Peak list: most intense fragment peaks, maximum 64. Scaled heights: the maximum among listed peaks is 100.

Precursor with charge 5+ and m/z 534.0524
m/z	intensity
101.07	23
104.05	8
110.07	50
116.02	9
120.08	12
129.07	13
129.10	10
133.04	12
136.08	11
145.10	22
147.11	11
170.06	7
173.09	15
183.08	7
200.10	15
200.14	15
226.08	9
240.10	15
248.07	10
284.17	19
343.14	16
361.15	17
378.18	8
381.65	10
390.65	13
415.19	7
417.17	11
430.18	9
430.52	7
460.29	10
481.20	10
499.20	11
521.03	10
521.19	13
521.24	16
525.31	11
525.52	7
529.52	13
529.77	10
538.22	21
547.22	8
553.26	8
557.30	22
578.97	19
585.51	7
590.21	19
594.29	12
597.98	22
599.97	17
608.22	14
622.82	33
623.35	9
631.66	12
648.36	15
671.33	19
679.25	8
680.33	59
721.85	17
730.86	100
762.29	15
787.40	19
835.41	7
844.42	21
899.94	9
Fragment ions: [(147.11, "y(1)"), (284.17, "y(2)"), (648.36, "y(5)"), (557.30, "y(9)(2+)"), (622.82, "y(10)(2+)"), (680.33, "y(11)(2+)"), (730.86, "y(12)(2+)"), (787.40, "y(13)(2+)"), (844.42, "y(14)(2+)"), (248.07, "b(2)"), (361.15, "b(3)"), (521.19, "b(4)"), (608.22, "b(5)"), (679.25, "b(6)"), (129.10, "y(1)-H2O"), (671.33, "y(11)-H2O(2+)"), (721.85, "y(12)-H2O(2+)"), (835.41, "y(14)-H2O(2+)"), (899.94, "y(15)-NH3(2+)"), (343.14, "b(3)-H2O"), (590.21, "b(5)-H2O"), (762.29, "b(7)-H2O"), (133.04, "a(1)"), (145.10, "int(AT-CO)"), (173.09, "int(AT)"), (200.10, "int(AQ)"), (415.19, "int(TAQN)"), (101.07, "immonium Q"), (104.05, "immonium M"), (110.07, "immonium H")]
Potential peptides:
1. C[Carbamidomethyl]SLC[Carbamidomethyl]SATAQNLTDMNTHIHQVHK (almost certain)
Formula: C108H176N36O37S3 | Protein match: E3 SUMO-protein ligase ZNF451 (ZNF451, Q9Y4E5) | Residues: 755-777 | Order taken from the database: C1-S2, T7-Q9, N15-I18, H19-V21

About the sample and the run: The material is from Homo sapiens. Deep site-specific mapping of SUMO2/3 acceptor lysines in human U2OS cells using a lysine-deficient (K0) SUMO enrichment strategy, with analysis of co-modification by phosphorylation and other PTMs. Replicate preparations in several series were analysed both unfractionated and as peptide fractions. Sample conditions: strain: U2OS; material: cells; method: Q Exactive HF; fraction: F5. Digested with trypsin. Which fragmentation method? HCD.